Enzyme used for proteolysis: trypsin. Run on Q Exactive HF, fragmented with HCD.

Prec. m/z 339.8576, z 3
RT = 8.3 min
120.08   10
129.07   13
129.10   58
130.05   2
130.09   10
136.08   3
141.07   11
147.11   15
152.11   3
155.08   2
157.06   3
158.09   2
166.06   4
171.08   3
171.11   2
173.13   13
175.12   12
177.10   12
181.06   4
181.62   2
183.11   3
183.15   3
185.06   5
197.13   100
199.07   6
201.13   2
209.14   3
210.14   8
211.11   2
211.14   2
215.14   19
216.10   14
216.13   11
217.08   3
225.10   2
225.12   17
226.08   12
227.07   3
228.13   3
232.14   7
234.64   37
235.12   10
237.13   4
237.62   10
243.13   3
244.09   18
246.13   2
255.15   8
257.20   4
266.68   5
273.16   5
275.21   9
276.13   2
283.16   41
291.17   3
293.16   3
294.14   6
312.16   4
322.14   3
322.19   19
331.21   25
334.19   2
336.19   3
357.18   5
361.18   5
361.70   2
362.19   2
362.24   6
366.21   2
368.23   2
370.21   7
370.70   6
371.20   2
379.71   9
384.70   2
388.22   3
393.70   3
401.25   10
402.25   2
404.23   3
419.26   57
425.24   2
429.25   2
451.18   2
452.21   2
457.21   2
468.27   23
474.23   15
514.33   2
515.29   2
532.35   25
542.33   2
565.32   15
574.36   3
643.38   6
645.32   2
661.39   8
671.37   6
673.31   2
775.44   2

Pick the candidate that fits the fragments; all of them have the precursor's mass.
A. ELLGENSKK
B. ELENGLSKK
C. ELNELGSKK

C - ELNELGSKK.

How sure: very high
Annotation: y1 147.11, y2 275.21, y3 362.24, y3^2 181.62, y4 419.26, y4^2 210.14, y5 532.35, y5^2 266.68, y6 661.39, y7 775.44, y7^2 388.22, b2 243.13, b3 357.18, y1-H2O 129.10, y1-NH3 130.09, y2-H2O 257.20, y4-H2O 401.25, y4-H2O^2 201.13, y5-H2O 514.33, y6-H2O 643.38, y6-H2O^2 322.19, y7-NH3^2 379.71, b2-H2O 225.12, a2 215.14, int(GSK-H2O) 255.15, int(GSK) 273.16